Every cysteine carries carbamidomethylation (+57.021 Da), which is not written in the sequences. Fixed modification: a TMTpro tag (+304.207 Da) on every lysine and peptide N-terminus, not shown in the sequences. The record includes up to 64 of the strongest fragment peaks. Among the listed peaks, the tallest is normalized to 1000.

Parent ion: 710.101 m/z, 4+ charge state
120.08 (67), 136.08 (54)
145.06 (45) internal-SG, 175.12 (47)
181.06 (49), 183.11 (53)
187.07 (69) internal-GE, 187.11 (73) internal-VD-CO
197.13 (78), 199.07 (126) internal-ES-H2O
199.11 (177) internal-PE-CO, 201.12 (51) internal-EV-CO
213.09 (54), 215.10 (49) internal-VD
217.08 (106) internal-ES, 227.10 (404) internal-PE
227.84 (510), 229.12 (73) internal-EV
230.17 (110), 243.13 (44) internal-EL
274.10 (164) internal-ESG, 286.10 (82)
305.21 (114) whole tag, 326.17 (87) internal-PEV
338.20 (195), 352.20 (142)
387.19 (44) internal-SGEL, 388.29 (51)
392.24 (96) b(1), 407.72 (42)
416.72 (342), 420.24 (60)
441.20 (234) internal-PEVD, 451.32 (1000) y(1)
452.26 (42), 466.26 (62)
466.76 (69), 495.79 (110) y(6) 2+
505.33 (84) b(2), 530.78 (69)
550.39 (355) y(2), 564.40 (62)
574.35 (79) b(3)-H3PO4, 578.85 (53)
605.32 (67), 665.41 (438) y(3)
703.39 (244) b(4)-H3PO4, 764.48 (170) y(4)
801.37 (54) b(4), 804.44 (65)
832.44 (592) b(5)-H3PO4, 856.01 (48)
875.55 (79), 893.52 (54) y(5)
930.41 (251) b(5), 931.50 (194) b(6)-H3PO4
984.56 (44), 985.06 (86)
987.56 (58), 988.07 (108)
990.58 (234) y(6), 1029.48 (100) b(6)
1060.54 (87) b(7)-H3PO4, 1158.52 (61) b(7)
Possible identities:
#1 SLS[Phospho]EEVESSESGELPEVDVK: 0.99
PTMs: phosphorylation on S3
Formula: C105[13C]14H196N23[15N]4O49P
Cleavages seen: 12 of 19
Protein match: A-kinase anchor protein 11 (AKAP11, Q9UKA4)
Location: 1169-1188
Stretches of unproven order: S3-E4, S8-L14

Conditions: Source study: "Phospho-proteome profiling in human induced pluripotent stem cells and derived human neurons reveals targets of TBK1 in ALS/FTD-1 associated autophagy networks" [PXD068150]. Source species: Homo sapiens. Protease used: trypsin. How were the ions fragmented? By HCD.